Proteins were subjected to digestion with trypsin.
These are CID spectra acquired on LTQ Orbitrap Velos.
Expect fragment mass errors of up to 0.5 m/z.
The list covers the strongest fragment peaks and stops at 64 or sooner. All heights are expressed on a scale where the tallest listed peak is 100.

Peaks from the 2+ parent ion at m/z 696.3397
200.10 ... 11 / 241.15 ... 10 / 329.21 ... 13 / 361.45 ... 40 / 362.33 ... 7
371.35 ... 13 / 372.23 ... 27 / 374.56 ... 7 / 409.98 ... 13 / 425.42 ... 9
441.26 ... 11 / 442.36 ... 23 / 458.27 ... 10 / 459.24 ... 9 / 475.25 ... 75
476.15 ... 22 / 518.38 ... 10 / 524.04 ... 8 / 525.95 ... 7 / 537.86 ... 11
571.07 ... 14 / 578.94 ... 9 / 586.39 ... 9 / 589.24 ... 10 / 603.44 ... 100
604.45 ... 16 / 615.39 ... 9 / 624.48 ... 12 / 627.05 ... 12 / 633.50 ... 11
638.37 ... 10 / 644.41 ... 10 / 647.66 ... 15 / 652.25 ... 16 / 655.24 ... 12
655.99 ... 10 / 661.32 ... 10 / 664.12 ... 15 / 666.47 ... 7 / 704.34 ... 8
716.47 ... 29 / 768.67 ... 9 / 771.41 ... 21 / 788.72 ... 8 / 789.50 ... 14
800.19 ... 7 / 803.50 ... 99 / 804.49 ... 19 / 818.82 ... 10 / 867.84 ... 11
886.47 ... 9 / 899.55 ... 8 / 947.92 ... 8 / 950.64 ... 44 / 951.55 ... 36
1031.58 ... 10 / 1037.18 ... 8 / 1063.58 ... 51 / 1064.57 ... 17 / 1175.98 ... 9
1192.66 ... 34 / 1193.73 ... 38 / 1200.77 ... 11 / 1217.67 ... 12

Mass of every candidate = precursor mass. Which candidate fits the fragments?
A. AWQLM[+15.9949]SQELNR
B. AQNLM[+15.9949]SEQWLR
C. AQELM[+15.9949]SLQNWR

Answer: C, AQELM[+15.9949]SLQNWR.

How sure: 0.99
What each peak is:
y2 +WR: 361.45
y3 +N: 475.25
y4 +Q: 603.44
y5 +L: 716.47
y6 +S: 803.50
y7 +M[+15.9949]: 950.64
y8 +L: 1063.58
y9 +E: 1192.66
b2 +AQ: 200.10
b3 +E: 329.21
b4 +L: 442.36
b5 +M[+15.9949]: 589.24
b7 +SL: 789.50
b9 +QN: 1031.58
b10 +W: 1217.67
y3-NH3: 458.27
y4-NH3: 586.39
b7-H2O: 771.41
b8-H2O: 899.55
y2 M+1: 362.33
y3 M+1: 476.15
y4 M+1: 604.45
y6 M+1: 804.49
y8 M+1: 1064.57